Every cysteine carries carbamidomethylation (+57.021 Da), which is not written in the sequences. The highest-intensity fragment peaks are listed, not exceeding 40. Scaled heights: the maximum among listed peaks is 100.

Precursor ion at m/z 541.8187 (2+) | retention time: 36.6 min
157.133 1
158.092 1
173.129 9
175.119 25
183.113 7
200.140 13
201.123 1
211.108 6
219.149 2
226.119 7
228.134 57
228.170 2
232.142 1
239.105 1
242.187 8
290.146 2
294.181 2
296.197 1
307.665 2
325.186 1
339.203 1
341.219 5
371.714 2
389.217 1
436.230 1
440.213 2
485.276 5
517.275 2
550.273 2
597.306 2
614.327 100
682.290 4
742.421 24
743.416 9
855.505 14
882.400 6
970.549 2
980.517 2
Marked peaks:
614.327 y5
228.134 b2
175.119 y1
742.421 y6
855.505 y7
200.140 a2
242.187 internal IK
226.119 internal PQ
211.108 b2-NH3
485.276 y8^2
341.219 b3
371.714 y6^2
597.306 y5-NH3
517.275 y4
440.213 internal PQVD
307.665 y5^2
290.146 y2
339.203 b6-NH3^2
325.186 internal PQV
158.092 y1-NH3
389.217 y3
Putative IDs:
#1 INIKPQVDR [99%]
Elemental formula: C47H83N15O14 | Explained intensity: 84% | Backbone bonds with an ion: 8 of 8

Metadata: Sample details: organism: Thalassiosira pseudonana; strain: CCMP1335; material: whole cells; treatment: cobalt added (no zinc); time: log phase; medium: EDTA-buffered trace metal seawater medium. Digestion: trypsin. MS used: Q Exactive.